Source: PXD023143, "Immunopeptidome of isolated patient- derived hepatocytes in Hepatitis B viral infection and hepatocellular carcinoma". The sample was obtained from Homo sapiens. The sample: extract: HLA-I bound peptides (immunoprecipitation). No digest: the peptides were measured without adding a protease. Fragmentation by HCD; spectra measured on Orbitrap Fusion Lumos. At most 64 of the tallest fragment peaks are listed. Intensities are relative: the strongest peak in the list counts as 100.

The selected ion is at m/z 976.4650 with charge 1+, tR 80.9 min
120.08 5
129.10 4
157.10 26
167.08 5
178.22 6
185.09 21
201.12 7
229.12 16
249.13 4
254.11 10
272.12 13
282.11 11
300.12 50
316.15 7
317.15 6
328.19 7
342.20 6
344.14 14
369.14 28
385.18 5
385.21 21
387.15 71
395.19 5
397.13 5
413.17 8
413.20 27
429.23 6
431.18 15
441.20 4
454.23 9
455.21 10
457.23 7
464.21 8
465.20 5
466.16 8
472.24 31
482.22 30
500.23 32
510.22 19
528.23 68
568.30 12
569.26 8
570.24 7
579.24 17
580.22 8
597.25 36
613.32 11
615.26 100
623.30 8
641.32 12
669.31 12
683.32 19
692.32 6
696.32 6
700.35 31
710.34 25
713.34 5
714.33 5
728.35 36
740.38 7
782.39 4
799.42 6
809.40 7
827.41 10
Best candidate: SPSDLDLVM (0.99)
Mods: none | Molecular formula: C41H69N9O16S | Precursor error: -0.6 ppm | Explained intensity: 73% | Backbone bonds with an ion: 7 of 8 | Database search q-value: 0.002 | Taxon: Homo sapiens | Measured neutral mass: 975.458 Da | Order taken from the database: S1-P2
Labelled peaks: b_6 615.26 | b_4 387.15 | int PSDLD 528.23 | int PSD 300.12 | b_7 728.35 | b_6-H2O 597.25 | b_5 500.23 | a_5 472.24 | a_7 700.35 | b_5-H2O 482.22 | b_4-H2O 369.14 | int PSDL 413.20 | a_2 157.10 | b_7-H2O 710.34 | b_2 185.09 | int DL 229.12 | int SDLD 431.18 | int DLD 344.14 | b_3 272.12 | int PSDLDL 641.32 | int PSD-H2O 282.11 | b_8 827.41 | int DL-CO 201.12 | int DLV 328.19 | int SDL 316.15 | b_8-H2O 809.40 | int DLDL 457.23 | a_8 799.42 | int LDL 342.20 | y_2 249.13